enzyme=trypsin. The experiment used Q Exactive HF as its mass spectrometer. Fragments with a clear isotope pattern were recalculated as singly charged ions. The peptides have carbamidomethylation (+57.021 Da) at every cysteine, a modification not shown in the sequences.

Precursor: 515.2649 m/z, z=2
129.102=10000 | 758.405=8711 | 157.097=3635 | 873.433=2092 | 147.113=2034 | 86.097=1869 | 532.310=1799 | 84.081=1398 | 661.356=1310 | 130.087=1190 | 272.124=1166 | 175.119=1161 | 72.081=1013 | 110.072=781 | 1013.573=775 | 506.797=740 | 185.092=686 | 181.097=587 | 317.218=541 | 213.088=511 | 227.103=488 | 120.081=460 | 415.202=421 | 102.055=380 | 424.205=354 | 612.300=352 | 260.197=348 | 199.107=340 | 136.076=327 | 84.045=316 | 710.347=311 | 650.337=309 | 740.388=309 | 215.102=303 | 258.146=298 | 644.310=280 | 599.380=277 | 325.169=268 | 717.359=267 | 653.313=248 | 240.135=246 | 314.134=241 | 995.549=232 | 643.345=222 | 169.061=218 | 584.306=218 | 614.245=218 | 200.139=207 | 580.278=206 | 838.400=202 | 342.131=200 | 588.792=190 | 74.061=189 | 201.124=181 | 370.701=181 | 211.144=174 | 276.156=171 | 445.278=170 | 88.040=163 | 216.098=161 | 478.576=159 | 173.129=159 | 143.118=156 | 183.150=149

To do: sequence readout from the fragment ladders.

The precursor sits at m/z 515.2649 with charge 2+, so the neutral mass is 1028.515 Da.

y ions in order from the C-terminus, measured from water plus a proton (19.018):
y1 147.113: +128.095 = K
y2 260.197: +113.084 = L/I
y3 317.218: +57.021 = G
y4 445.278: +128.060 = Q
y5 532.310: +87.032 = S
y6 661.356: +129.046 = E
y7 758.405: +97.049 = P
y8 873.433: +115.028 = D
Delta (MH+ - last y): 156.09 = possibly R, or G + V

b series, N-terminal residue first, counted from a proton (1.007):
b ion 157.097: +156.090 = possibly R, or G + V
b ion 272.124: +115.027 = D

Reading, N- to C-terminus: [156.090]DPESQGLK (unresolved stretches are given as masses). L is written for L/I.

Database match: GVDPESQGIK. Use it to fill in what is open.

Gap 156.090 -> GV (156.090)
Total: 1028.514 Da calculated, 1028.515 Da from the precursor.

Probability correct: 0.99
Identified fragments: y1+ 147.113, y2+ 260.197, y3+ 317.218, y4+ 445.278, y5+ 532.310, y6+ 661.356, y7+ 758.405, y8+ 873.433, b2+ 157.097, b3+ 272.124, y1-NH3+ 130.087, y5-NH3++ 258.146, y6-H2O+ 643.345, y7-H2O+ 740.388, y7-H2O++ 370.701, a2+ 129.102, internal DP-CO 185.092, internal PE-CO 199.107, internal DP 213.088, internal VD 215.102, internal SQ 216.098, internal PE 227.103, internal PES 314.134, internal DPE 342.131, internal PESQGI 612.300, Imm-V 72.081, Imm-E-H2O 84.045, Imm-K-NH3 84.081, Imm-L/I 86.097, Imm-D 88.040, Imm-E 102.055